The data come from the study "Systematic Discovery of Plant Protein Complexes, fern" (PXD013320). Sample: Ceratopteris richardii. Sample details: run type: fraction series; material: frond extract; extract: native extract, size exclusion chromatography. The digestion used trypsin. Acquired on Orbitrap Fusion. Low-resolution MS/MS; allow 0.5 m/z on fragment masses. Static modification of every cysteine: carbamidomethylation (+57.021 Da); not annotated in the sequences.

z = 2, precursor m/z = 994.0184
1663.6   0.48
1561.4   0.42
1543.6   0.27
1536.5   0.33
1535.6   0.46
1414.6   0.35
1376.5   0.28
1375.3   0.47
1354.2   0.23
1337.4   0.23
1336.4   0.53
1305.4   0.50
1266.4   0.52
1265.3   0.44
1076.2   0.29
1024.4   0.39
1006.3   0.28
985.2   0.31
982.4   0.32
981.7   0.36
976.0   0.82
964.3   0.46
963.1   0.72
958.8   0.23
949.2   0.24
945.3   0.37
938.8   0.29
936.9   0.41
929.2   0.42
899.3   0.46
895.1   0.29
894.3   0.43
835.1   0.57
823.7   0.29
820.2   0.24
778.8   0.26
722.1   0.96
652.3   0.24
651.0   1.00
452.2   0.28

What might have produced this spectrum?
GGPITWADLIQIAAQSAM(ox)K
How sure: confident

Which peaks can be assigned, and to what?
452.2 y4 | 651.0 y6 | 722.1 y7 | 835.1 y8 | 936.9 y17++ | 963.1 y9 | 964.3 y9 isotope | 1006.3 b10-H2O | 1024.4 b10 | 1076.2 y10 | 1265.3 b12 | 1336.4 b13 | 1337.4 b13 isotope | 1375.3 y13 | 1376.5 y13 isotope | 1535.6 b15 | 1536.5 b15 isotope | 1543.6 y14-H2O | 1561.4 y14